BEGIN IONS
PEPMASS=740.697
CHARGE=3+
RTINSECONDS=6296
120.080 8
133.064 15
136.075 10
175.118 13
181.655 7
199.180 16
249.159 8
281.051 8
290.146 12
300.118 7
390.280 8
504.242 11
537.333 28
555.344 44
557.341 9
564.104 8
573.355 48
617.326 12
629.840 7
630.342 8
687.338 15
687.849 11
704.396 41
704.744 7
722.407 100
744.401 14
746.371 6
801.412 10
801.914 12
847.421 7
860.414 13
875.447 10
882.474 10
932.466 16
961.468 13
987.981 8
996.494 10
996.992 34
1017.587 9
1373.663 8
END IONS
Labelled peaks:
  175.118 y1 +R
  290.146 y2 +D
  504.242 y4 +VD
  617.326 y5 +L
  746.371 y6 +E
  860.414 y7 +N
  961.468 y8 +T
  1373.663 y12
  687.338 y12 2+
  847.421 b8
  249.159 a2
  300.118 int. PSD
  136.075 imm(Y)
Candidates, best first: {"YLDAGDLVPSDLTNELVDDR": 0.90}
Bonds covered: 8 of 19; Protein match: Adenylate kinase (adk, P9WKF5); Location: 52-71

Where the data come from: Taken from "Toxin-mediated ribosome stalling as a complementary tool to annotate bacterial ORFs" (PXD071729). The biological material was derived from Mycobacterium tuberculosis H37Rv. Enzyme used for proteolysis: trypsin. Spectra were acquired on Orbitrap Eclipse.